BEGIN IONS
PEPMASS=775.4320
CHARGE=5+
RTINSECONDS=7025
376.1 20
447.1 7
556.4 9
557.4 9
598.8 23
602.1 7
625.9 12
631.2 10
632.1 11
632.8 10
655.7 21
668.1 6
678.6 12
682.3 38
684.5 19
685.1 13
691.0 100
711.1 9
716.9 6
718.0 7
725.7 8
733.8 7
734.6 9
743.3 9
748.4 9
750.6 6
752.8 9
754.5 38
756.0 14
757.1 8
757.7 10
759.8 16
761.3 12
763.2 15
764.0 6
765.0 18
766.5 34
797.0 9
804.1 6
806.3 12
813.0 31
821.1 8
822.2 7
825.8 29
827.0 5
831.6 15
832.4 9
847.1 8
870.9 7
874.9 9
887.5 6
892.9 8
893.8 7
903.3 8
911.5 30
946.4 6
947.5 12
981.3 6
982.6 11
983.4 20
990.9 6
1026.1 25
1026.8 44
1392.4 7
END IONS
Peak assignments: 376.1 -> y1 | 598.8 -> y10^2+ | 691.0 -> y12^2+ | 734.6 -> y13^2+ | 813.0 -> b11^2+ | 911.5 -> y17^2+ | 947.5 -> b14^2+ | 983.4 -> b15^2+ | 990.9 -> y19^2+ | 1026.1 -> y20^2+ | 1026.8 -> b16^2+
Likeliest peptide: (tmt)-VPEVTK(tmt)PSLSQPTAASPIGSSPSPPVNGGNNAK(tmt), highly likely, 90%
PTMs: a TMT 6/10/11-plex tag on the N-terminus, a TMT 6/10/11-plex tag on K6 and a TMT 6/10/11-plex tag on K33; Chemical formula: C161[13C]12H285N42[15N]3O54; Matched intensity: 34%; Bond coverage: 9 of 32; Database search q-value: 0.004; Source protein: Trinucleotide repeat-containing gene 6B protein (TNRC6B, Q9UPQ9); Residues: 39-71; Organism: Homo sapiens; Precursor neutral mass: 3872.124 Da

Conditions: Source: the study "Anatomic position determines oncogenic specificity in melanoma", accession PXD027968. Sample: Homo sapiens. Recorded for this sample: strain: WM3918; material: melanoma cells; genotype: CRKL overexpression; extract: anti-V5 immunoprecipitation; multiplexed groups: V5-tagged CRKL bait (6 replicates) and untagged CRKL control (5 replicates). The sample was digested using trypsin. Tandem mass spectra were obtained on Orbitrap Fusion Lumos by means of CID fragmentation. MS2 resolution: low (0.5 m/z tolerance).